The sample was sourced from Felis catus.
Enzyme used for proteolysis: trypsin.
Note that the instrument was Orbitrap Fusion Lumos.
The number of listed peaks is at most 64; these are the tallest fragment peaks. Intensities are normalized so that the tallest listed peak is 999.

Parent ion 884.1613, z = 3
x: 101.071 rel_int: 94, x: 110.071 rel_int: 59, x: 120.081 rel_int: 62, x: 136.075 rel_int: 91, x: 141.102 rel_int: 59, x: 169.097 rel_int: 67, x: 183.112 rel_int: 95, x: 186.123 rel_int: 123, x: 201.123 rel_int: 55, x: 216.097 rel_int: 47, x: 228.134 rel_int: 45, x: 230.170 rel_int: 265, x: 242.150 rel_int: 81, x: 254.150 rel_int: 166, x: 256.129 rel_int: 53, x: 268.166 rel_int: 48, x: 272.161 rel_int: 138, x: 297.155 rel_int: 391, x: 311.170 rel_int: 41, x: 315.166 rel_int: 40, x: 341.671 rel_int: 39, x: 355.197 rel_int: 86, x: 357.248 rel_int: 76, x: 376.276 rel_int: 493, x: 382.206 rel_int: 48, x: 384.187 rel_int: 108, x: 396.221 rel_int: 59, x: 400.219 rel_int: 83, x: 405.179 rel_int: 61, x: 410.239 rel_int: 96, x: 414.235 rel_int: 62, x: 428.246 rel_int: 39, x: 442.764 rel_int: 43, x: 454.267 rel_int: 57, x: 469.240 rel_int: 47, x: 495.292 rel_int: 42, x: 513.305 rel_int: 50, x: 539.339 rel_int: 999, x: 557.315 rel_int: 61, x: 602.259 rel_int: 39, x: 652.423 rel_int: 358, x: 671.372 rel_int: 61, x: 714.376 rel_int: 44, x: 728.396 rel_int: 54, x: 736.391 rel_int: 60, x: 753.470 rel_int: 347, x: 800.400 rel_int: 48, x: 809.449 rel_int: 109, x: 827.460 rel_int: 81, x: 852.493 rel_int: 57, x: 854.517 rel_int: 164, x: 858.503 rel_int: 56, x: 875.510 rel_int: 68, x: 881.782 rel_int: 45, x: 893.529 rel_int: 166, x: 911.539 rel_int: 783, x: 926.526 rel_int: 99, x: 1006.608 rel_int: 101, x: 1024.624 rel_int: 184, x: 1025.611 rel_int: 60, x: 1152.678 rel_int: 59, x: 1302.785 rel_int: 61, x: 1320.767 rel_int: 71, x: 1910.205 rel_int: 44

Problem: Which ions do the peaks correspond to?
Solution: y2 (539.34) | y6 (911.54) | y1 (376.28) | int(PAQ) (297.16) | y3 (652.42) | y4 (753.47) | cleaved tag (230.17) | y7 (1024.62) | y6-H2O (893.53) | b3-H2O (254.15) | y5 (854.52) | b3 (272.16) | b9-H2O (809.45) | int(SPAQ) (384.19) | y7-H2O (1006.61) | b10 (926.53) | int(PAQL) (410.24) | b2-H2O (183.11) | Imm-Q (101.07) | Imm-Y (136.08) | int(SALQ) (400.22) | int(LQ) (242.15) | b9 (827.46) | y10 (1320.77) | int(PA) (169.10) | int(VSMS) (405.18) | b7 (671.37) | y8 (1152.68) | int(PA-CO) (141.10) | b2 (201.12) | b8 (728.40) | int(SPA) (256.13) | b5 (513.31) | int(QS) (216.10) | int(AGV) (228.13) | b5-H2O (495.29) | int(SAGV) (315.17)

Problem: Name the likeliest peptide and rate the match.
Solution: ISALQSAGVVVSMSPAQLGTTIYK[TMT6plex]
Probability: 0.98

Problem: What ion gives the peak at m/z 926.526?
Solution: You are looking at b10 at m/z 926.526, which corresponds to the first 10 residues (ISALQSAGVV), charge 1+.